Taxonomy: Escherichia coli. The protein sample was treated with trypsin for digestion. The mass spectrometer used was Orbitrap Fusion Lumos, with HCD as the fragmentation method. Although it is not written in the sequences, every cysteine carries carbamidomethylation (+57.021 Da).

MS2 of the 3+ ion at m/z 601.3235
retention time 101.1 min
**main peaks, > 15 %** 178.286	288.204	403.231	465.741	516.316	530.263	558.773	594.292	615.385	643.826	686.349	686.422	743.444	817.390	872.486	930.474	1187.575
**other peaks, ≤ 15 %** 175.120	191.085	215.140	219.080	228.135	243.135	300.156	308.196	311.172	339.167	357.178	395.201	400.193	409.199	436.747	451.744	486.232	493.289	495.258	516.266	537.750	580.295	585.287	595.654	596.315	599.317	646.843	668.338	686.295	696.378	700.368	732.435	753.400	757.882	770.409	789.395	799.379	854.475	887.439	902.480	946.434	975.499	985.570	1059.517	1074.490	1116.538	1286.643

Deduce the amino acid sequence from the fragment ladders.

Precursor record: m/z 601.3235 | charge 3+ | neutral mass 1800.949 Da.

y-ion ladder, read starting at the C-terminus, from H2O plus a proton (19.018):
y1 175.120: +156.102 = R
y2 288.204: +113.084 = L/I
y3 403.231: +115.027 = D
y4 516.316: +113.085 = L/I
y5 615.385: +99.069 = V
y6 686.422: +71.037 = A
y7 743.444: +57.022 = G
y8 872.486: +129.042 = E
y9 985.570: +113.084 = L/I
Last y ion to whole peptide (MH+): 816.39 = a gap (residues unknown)

The b ions, taken from the N-terminus, build up from a proton (1.007):
b? 486.232: +485.225 = a gap (residues unknown)
b? 599.317: +113.085 = L/I
b? 686.349: +87.032 = S
b? 817.390: +131.041 = M
b? 930.474: +113.084 = L/I
b? 1059.517: +129.043 = E
b? 1116.538: +57.021 = G
b? 1187.575: +71.037 = A
b? 1286.643: +99.068 = V

Combined: [485.225 Da]LSMLEGAVLDLR. These steps give only the mass of each gap. L = Leu or Ile.

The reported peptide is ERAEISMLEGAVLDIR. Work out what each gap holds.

The gap of 485.225 is ERAE, calculated 485.223.
Total: 1800.940 Da calculated, 1800.949 Da from the precursor.

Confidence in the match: almost certain, 99%
Ions assigned:
y1: 175.120
internal SM-CO: 191.085
internal EI-CO: 215.140
internal SM: 219.080
internal GAV: 228.135
internal EI: 243.135
y2: 288.204
internal LEG: 300.156
y5^2: 308.196
internal EGAV: 357.178
b7-H2O^2: 400.193
y3: 403.231
b7^2: 409.199
y8^2: 436.747
b8^2: 465.741
b4: 486.232
y9^2: 493.289
y4: 516.316
b9^2: 530.263
b10^2: 558.773
b11-H2O^2: 585.287
b11^2: 594.292
b5: 599.317
y5: 615.385
b12^2: 643.826
b6-H2O: 668.338
b6: 686.349
y6: 686.422
b13^2: 700.368
y7: 743.444
b14^2: 757.882
a7: 789.395
b7-H2O: 799.379
b7: 817.390
y8-H2O: 854.475
y8: 872.486
a8: 902.480
b8: 930.474
y9: 985.570
b9: 1059.517
b10: 1116.538
b11: 1187.575
b12: 1286.643